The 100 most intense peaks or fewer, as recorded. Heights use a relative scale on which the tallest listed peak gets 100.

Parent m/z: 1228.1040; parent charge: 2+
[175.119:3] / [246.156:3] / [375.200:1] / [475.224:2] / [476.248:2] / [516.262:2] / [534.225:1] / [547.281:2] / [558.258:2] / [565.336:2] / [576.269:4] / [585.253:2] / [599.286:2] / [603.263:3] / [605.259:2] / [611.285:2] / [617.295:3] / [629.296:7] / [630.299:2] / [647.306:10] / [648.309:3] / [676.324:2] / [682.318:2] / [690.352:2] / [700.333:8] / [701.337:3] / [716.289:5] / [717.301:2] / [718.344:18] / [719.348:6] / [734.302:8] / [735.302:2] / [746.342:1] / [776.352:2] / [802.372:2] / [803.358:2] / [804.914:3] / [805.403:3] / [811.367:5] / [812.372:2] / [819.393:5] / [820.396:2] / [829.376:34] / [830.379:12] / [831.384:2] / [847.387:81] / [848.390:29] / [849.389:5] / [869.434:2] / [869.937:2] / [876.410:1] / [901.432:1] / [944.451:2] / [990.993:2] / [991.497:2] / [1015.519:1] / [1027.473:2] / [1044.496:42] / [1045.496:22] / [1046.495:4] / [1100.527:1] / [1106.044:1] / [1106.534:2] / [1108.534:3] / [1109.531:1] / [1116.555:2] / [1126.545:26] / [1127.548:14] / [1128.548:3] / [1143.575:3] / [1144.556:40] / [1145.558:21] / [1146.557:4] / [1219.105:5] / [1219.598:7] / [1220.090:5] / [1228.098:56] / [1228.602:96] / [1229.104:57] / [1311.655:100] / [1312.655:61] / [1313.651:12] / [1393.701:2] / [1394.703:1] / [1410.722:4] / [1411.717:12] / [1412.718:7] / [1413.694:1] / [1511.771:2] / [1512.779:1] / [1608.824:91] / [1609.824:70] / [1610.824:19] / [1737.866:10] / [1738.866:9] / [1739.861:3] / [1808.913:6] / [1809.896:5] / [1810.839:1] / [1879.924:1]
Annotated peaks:
  175.119 y1
  246.156 y2
  375.200 y3
  475.224 b4
  476.248 y4
  547.281 y5
  558.258 b5-H2O
  565.336 int(PTVPAV)
  576.269 b5
  599.286 y12-NH3^2+
  629.296 b6-H2O
  630.299 b6-H2O 13C
  647.306 b6
  648.309 b6 13C
  676.324 y6
  690.352 a7
  700.333 b7-H2O
  701.337 b7-H2O 13C
  718.344 b7
  719.348 b7 13C
  804.914 y16^2+
  819.393 a8
  820.396 a8 13C
  829.376 b8-H2O
  830.379 b8-H2O 13C
  831.384 b8-H2O 13C2
  847.387 b8
  848.390 b8 13C
  849.389 b8 13C2
  869.434 y17^2+
  869.937 y17^2+ 13C
  876.410 y8
  990.993 y20^2+
  991.497 y20^2+ 13C
  1027.473 b10-H2O
  1044.496 y10
  1045.496 y10 13C
  1046.495 y10 13C2
  1106.044 y22^2+
  1116.555 a11
  1126.545 b11-H2O
  1127.548 b11-H2O 13C
  1128.548 b11-H2O 13C2
  1143.575 y11
  1144.556 b11
  1145.558 b11 13C
  1146.557 b11 13C2
  1219.105 precursor-H2O^2+
  1219.598 precursor-H2O^2+ 13C
  1220.090 precursor-H2O^2+ 13C2
  1228.098 precursor^2+
  1228.602 precursor^2+ 13C
  1229.104 precursor^2+ 13C2
  1311.655 y13
  1312.655 y13 13C
  1313.651 y13 13C2
  1393.701 b14-H2O
  1394.703 b14-H2O 13C
  1410.722 y14
  1411.717 b14
  1412.718 b14 13C
  1511.771 y15
  1512.779 y15 13C
  1608.824 y16
  1609.824 y16 13C
  1610.824 y16 13C2
  1737.866 y17
  1738.866 y17 13C
  1739.861 y17 13C2
  1808.913 y18
Candidate peptides:
1) MITETAAEPTVPAVPAAEEATEAR (prob. 99%)
Modified residues: none; Molecular formula: C104H171N27O39S; Monoisotopic mass: 2454.1948 Da; Matched intensity: 94%; Bond coverage: 18 of 23; Measured neutral mass: 2454.193 Da

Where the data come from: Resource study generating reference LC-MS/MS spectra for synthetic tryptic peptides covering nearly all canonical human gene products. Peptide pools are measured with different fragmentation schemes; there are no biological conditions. Sample conditions: run type: standard. Fragmentation method: HCD. These are synthetic peptides, not a digest.